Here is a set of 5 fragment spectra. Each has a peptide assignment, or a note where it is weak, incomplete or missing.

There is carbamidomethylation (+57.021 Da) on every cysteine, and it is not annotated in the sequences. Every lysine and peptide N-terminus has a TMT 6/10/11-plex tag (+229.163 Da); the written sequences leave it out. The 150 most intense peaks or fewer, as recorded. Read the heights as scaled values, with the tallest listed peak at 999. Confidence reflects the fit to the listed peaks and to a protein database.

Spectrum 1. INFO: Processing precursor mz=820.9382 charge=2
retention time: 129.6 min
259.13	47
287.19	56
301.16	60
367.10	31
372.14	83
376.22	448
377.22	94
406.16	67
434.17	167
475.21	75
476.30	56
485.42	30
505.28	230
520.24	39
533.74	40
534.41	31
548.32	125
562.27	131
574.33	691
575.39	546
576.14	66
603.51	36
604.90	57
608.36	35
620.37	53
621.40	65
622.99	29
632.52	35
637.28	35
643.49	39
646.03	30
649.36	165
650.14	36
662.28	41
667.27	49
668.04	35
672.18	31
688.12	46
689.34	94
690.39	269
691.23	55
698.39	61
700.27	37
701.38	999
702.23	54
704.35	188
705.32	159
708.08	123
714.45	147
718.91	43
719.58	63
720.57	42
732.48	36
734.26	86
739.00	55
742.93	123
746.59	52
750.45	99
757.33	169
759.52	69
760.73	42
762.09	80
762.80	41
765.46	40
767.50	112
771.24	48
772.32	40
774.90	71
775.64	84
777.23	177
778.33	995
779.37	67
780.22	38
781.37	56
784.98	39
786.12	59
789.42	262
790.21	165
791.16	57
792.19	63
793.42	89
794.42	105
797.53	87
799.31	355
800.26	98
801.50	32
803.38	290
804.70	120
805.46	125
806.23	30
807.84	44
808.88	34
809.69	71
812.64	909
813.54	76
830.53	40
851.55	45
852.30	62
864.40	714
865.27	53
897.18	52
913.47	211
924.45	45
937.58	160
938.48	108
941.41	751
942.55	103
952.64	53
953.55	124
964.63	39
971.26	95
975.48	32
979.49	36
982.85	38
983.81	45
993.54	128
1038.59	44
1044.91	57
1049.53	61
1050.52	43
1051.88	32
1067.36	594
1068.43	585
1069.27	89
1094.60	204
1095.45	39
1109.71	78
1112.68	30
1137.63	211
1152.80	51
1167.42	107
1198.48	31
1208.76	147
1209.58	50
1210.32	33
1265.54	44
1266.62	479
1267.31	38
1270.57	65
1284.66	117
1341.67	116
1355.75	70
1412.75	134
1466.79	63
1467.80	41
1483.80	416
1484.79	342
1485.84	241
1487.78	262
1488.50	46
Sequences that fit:
  AAGCDFTN(+0.98)VVK	0.80
  something unlisted	0.20
Peak labels:
y1: 376.22
y2: 475.21
y3: 574.33
y4: 689.34
y6: 937.58
b1: 301.16
b2: 372.14
b5: 704.35
b8: 1067.36
b10: 1265.54
y1 isotope: 377.22
y6 isotope: 938.48

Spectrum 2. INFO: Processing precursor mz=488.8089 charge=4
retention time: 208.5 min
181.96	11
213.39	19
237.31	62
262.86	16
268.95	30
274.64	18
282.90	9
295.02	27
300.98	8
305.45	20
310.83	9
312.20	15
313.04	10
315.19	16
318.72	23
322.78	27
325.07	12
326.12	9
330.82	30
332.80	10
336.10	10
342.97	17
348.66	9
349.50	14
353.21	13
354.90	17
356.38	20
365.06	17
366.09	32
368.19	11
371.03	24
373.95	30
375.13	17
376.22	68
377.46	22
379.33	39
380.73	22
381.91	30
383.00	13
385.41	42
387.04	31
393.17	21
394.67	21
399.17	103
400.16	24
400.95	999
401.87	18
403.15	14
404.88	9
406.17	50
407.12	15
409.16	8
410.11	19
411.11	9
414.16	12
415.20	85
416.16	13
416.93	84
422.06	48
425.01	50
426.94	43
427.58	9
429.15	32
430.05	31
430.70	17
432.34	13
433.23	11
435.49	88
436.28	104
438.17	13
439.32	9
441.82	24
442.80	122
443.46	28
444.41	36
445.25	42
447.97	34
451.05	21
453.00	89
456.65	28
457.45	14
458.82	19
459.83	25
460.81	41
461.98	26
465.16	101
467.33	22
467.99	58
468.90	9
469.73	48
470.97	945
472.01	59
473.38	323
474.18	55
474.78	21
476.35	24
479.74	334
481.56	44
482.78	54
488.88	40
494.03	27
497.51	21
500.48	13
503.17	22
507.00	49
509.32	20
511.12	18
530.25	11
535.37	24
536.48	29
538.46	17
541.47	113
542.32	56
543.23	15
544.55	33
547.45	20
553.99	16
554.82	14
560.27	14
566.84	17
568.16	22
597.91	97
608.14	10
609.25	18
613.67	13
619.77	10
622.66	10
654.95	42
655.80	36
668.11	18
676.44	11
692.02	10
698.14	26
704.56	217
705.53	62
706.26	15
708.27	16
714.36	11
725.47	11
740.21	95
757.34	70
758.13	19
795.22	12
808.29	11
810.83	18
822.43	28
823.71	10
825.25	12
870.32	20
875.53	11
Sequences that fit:
  FIGPILQAPAAVAPK as its M+1 isotope	0.85
  something unlisted	0.15
Elemental formula: C88[13C]8H157N19[15N]2O21
Monoisotopic mass: 1950.2072 Da
Share of listed intensity explained: 14%
Residues the ladder does not order: F1-I5, Q7-V12
Peak labels:
y1: 376.22
y2: 473.38
y9²⁺: 541.47
y10²⁺: 597.91
b5: 757.34
b12²⁺: 704.56
b13²⁺: 740.21

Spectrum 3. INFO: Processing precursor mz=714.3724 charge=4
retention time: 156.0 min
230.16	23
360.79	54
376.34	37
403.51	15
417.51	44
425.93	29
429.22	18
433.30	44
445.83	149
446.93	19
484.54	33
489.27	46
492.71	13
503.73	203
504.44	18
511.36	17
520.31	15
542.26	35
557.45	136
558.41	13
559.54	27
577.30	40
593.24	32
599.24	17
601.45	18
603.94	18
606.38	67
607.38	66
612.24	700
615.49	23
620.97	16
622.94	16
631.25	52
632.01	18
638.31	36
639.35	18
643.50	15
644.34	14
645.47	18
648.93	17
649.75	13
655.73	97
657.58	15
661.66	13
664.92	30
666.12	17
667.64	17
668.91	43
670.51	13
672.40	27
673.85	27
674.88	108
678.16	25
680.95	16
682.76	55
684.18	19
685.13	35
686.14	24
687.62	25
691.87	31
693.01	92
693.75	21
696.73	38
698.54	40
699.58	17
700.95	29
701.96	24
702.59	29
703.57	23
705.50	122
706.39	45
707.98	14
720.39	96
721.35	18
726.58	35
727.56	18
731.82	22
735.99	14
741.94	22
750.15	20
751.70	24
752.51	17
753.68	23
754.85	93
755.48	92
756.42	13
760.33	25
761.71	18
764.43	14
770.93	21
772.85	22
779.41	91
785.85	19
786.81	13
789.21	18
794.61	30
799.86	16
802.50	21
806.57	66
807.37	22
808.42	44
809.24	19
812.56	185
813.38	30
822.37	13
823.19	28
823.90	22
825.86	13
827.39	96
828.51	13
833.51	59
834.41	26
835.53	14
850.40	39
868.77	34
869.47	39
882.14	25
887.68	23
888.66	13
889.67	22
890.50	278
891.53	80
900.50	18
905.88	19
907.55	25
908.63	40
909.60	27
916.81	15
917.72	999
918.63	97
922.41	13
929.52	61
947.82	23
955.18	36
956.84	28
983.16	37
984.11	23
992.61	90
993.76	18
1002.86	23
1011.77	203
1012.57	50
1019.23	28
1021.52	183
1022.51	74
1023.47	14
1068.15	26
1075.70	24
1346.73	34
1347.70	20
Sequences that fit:
  QAQYLGMPIN(+0.98)GPFKPDHYRY	0.98
Elemental formula: C127[13C]8H198N30[15N]2O34S
Monoisotopic mass: 2853.4678 Da
Precursor error: -2.6 ppm
Share of listed intensity explained: 51%
Residues the ladder does not order: Q1-Q3, P8-I9, G11-K14, P15-D16, H17-Y20
Peak labels:
y4: 638.31
y6: 850.40
y10²⁺: 754.85
y10³⁺: 503.73
y11²⁺: 812.56
y13²⁺: 917.72
y13³⁺: 612.24
y14²⁺: 983.16
y14³⁺: 655.73
y15²⁺: 1011.77
y15³⁺: 674.88
y16²⁺: 1068.15
b3: 557.45
b4: 720.39
b5: 833.51
b6: 890.50
b6²⁺: 445.83
b7: 1021.52
b10: 1346.73
b3 isotope: 558.41
y4 isotope: 639.35
b4 isotope: 721.35
b5 isotope: 834.41
b6 isotope: 891.53
b7 isotope: 1022.51
b10 isotope: 1347.70

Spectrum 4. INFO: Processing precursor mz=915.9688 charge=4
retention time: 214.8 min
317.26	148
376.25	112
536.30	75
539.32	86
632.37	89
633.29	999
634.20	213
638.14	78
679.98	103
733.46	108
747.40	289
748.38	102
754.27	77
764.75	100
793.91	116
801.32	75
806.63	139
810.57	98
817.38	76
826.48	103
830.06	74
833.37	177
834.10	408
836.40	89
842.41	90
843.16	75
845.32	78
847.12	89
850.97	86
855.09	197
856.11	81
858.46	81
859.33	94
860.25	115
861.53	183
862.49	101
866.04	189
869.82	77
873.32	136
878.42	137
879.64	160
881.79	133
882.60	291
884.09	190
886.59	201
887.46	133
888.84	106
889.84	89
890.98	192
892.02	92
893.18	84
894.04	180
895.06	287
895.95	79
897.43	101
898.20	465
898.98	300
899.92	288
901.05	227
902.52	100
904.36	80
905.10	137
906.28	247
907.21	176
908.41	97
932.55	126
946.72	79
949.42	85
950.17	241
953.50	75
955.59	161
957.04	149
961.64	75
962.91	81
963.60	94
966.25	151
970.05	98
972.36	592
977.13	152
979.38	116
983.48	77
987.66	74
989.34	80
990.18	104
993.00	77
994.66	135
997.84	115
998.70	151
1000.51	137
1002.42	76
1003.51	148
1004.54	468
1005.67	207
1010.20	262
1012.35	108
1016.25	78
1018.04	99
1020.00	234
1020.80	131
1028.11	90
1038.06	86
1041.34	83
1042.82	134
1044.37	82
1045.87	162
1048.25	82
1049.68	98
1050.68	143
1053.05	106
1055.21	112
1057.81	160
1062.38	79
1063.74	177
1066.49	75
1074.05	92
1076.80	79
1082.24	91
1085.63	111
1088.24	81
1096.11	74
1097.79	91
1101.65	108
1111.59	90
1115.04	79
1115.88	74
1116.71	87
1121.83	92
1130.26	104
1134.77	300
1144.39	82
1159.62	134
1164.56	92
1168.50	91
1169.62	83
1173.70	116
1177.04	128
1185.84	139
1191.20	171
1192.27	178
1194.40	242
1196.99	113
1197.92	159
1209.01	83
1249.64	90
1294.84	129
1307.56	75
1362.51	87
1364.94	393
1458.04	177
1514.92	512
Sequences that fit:
  LVPILTQTLTKQDENDDDDDWNPCK	0.99
Elemental formula: C150[13C]12H257N36[15N]3O54S
Monoisotopic mass: 3659.8597 Da
Precursor error: -3.7 ppm
Share of listed intensity explained: 22%
Residues the ladder does not order: L1-P3, I4-Q7, T8-K11, E14-D16
Peak labels:
y1: 376.25
y2: 536.30
y3: 633.29
y4: 747.40
b3: 539.32
b7: 994.66
b11²⁺: 834.10
b12²⁺: 898.20
b13²⁺: 955.59
b16²⁺: 1134.77
b17²⁺: 1192.27
b18²⁺: 1249.64
b19²⁺: 1307.56
b20²⁺: 1364.94
b21²⁺: 1458.04
b22²⁺: 1514.92
b13-H2O²⁺: 946.72
y3 isotope: 634.20
y4 isotope: 748.38

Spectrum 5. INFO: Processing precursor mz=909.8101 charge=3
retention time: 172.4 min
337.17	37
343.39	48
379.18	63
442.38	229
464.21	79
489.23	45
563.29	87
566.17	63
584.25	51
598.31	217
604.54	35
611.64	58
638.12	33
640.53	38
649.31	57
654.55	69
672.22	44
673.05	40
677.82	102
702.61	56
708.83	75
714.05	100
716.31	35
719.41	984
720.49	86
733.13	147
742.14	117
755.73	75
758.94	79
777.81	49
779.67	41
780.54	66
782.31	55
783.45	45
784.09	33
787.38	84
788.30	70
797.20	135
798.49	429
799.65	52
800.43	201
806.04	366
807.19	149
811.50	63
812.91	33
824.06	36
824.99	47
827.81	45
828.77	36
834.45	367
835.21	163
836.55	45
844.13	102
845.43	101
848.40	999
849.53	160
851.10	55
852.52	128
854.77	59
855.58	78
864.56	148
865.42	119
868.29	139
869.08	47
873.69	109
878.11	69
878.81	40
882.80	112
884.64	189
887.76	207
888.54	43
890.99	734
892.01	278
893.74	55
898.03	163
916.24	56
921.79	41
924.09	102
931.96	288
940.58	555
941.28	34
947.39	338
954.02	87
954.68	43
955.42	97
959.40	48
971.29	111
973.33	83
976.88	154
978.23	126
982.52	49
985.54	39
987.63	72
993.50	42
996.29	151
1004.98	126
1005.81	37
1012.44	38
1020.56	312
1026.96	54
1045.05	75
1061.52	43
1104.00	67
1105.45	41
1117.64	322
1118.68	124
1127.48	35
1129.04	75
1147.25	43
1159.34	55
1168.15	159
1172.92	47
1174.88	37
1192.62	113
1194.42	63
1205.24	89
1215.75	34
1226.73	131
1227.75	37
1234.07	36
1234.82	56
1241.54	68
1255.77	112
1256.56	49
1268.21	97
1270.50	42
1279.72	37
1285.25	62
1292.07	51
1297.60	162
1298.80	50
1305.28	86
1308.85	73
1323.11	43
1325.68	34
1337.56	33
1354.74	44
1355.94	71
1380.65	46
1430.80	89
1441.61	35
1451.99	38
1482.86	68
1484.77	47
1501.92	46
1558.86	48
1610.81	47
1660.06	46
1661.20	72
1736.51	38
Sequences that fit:
  LVGVSDPNSQAGQQGLVEPTQFAR	0.99
Elemental formula: C115[13C]4H192N33[15N]O39
Monoisotopic mass: 2726.4190 Da
Precursor error: -3.9 ppm
Share of listed intensity explained: 45%
Residues the ladder does not order: L1-V2, G3-V4, S5-D6, P7-Q10, P19-Q21, F22-R24
Peak labels:
y6: 719.41
y7: 848.40
y8: 947.39
y10: 1117.64
y13: 1430.80
b2: 442.38
b4: 598.31
b6: 800.43
b10: 1226.73
b11: 1297.60
b12: 1354.74
b12²⁺: 677.82
b13: 1482.86
b13²⁺: 742.14
b14: 1610.81
b14²⁺: 806.04
b15²⁺: 834.45
b16²⁺: 890.99
b17²⁺: 940.58
b18²⁺: 1004.98
b21²⁺: 1168.15
y18-H2O²⁺: 955.42
b8-H2O: 993.50
b13-H2O²⁺: 733.13
b18-H2O²⁺: 996.29
b23-H2O²⁺: 1268.21
y6 isotope: 720.49
y7 isotope: 849.53
y10 isotope: 1118.68
b10 isotope: 1227.75
b11 isotope: 1298.80

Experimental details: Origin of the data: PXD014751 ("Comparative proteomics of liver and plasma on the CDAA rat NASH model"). The sample was sourced from Rattus norvegicus. The sample: strain: Han Wistar (RjHan:WI); time: 12 weeks on diet; diet: CDAA and CSAA animals mixed in one TMT plex. Digest: trypsin. Which instrument and fragmentation? Orbitrap Fusion Lumos and CID. The fragment scans are low resolution (about ±0.5 m/z).